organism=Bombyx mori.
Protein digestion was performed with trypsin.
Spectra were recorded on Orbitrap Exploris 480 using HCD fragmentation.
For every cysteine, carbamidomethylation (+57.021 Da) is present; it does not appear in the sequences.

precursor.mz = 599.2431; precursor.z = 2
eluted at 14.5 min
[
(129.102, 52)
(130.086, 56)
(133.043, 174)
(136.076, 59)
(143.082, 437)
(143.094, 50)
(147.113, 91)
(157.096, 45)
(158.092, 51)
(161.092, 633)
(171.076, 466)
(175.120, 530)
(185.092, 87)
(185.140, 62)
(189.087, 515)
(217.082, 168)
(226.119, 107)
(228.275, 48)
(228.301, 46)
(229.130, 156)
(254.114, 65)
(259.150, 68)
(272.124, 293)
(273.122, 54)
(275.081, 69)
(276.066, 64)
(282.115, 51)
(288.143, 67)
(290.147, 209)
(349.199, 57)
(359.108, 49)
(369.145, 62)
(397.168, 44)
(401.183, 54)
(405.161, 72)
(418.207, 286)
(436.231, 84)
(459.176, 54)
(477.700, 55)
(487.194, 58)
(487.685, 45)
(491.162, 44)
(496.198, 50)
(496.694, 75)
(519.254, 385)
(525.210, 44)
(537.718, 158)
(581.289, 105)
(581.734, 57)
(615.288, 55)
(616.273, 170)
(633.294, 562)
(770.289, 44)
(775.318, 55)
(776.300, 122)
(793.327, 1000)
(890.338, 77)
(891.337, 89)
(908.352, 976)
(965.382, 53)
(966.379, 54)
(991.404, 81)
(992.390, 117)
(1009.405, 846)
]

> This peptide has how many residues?
Peptide length = 10 residues.

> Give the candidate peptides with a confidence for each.
STTDCNTQDR, 0.99

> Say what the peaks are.
- y1, 175.120
- y2, 290.147
- y3, 418.207
- y4, 519.254
- y5, 633.294
- y6, 793.327
- y6(2+), 397.168
- y8, 1009.405
- b2, 189.087
- b4, 405.161
- b8, 908.352
- y1-NH3, 158.092
- y2-NH3, 273.122
- y3-NH3, 401.183
- y5-H2O, 615.288
- y5-NH3, 616.273
- y6-H2O, 775.318
- y6-NH3, 776.300
- y7-NH3, 891.337
- y8-H2O, 991.404
- y8-NH3, 992.390
- y8-H2O(2+), 496.198
- y8-NH3(2+), 496.694
- b2-H2O, 171.076
- b3-H2O, 272.124
- b8-H2O, 890.338
- a2, 161.092
- internal TD, 217.082
- internal CN, 275.081
- internal DC, 276.066
- imm. C(cam), 133.043

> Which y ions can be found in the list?
y1, y2, y3, y4, y5, y6 and y8.

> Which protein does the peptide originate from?
Low molecular mass lipoprotein PBMHPC-21 (P09337), residues 181 to 190 (not unique: other genes encoding it, 1).